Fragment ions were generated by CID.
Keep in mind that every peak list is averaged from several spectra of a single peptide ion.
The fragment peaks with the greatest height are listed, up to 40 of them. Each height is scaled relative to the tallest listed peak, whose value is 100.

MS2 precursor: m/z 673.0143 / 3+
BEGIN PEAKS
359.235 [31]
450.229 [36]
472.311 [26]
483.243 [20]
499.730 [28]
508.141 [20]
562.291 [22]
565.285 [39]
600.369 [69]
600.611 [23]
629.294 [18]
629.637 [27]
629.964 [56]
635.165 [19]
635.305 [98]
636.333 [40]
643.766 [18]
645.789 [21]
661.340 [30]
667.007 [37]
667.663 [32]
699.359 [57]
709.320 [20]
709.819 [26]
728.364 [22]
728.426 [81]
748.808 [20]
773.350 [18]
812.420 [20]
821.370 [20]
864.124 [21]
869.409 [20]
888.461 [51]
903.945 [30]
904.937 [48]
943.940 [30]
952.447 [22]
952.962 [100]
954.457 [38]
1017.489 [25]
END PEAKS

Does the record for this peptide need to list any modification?
Yes, carbamidomethylation on C11.

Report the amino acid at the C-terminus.
R, that is, arginine.

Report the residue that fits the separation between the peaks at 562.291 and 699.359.
Gap of 137.068 observed, consistent with residue mass 137.059 for histidine (H).

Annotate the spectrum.
ion	m/z
y(3)	359.235
y(4)	472.311
y(5)	600.369
y(6)	728.426
y(7)	888.461
y(8)	1017.489
y(12)++	728.364
y(15)++	903.945
y(16)++	952.447
y(16)+++	635.305
b(5)	562.291
b(6)	699.359
b(7)	812.420
b(8)++	450.229
b(10)++	565.285
b(12)++	709.320
b(13)++	773.350
y(16)-NH3++	943.940
b(14)-NH3++	821.370
parent-H2O+++	667.007
b(12)++ isotope	709.819

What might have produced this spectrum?
1. IPDHVHISTEC[Carbamidomethyl]QQLIAR | 99%